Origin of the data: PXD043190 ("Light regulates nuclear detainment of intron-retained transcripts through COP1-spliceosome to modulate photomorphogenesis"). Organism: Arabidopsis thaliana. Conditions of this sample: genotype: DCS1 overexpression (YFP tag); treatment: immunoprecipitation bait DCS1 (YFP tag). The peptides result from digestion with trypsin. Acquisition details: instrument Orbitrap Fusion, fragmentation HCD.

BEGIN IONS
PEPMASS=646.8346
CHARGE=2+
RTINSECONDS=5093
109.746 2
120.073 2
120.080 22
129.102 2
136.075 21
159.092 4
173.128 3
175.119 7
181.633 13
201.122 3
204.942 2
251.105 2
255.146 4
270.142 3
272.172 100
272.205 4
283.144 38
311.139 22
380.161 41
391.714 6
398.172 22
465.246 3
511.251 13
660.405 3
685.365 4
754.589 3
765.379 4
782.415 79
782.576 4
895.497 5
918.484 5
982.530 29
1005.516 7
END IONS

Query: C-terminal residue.
Arginine, i.e. R.

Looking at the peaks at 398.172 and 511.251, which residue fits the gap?
Subtraction gives 113.079, which matches the residue mass of leucine or isoleucine (L/I) (113.084).

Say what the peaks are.
175.119 [y1 +R]; 272.172 [y2 +P]; 685.365 [y6]; 782.415 [y7 +P]; 391.714 [y7^2]; 895.497 [y8 +L]; 982.530 [y9 +S]; 311.139 [b2 +FY]; 398.172 [b3 +S]; 511.251 [b4 +L]; 255.146 [y2-NH3]; 380.161 [b3-H2O]; 283.144 [a2]; 173.128 [SL-CO internal]; 201.122 [SL internal]; 251.105 [YS internal]; 120.080 [immonium F]; 136.075 [immonium Y]

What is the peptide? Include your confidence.
FYSLPALNDPR, 99%

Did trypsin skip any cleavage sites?
Zero.

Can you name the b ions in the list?
b2, b3 and b4.